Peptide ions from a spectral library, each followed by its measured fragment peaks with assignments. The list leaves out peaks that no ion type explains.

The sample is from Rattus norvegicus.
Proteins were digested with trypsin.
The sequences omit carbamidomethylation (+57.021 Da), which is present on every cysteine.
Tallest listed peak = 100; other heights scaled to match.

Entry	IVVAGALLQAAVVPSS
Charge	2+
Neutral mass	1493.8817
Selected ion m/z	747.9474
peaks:
185.164 | 21 <a2>
193.081 | 15 <y2>
213.159 | 30 <b2>
242.149 | 9 <internal GAL>
272.123 | 7 <y3-18>
290.134 | 100 <y3>
312.227 | 7 <b3>
313.186 | 7 <internal LQA>
389.201 | 8 <y4>
426.270 | 12 <internal ALLQ>
511.324 | 14 <b6>
624.408 | 18 <b7>
936.581 | 7 <b10>
END
Match probability: 0.99

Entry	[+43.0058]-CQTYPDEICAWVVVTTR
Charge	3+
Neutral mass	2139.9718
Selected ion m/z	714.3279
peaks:
133.043 | 100 <imm(C(cam))>
136.075 | 47 <imm(Y)>
159.091 | 76 <imm(W)>
175.118 | 41 <y1>
176.049 | 66 <a1>
204.043 | 88 <b1>
332.100 | 13 <b2>
342.128 | 81 <internal PDE>
377.212 | 28 <y3>
415.138 | 72 <b3-18>
433.148 | 22 <b3>
455.212 | 25 <internal PDEI>
476.281 | 47 <y4>
575.348 | 78 <y5>
674.417 | 74 <y6>
860.494 | 45 <y7>
931.533 | 50 <y8>
1091.562 | 48 <y9>
END
Match probability: 0.90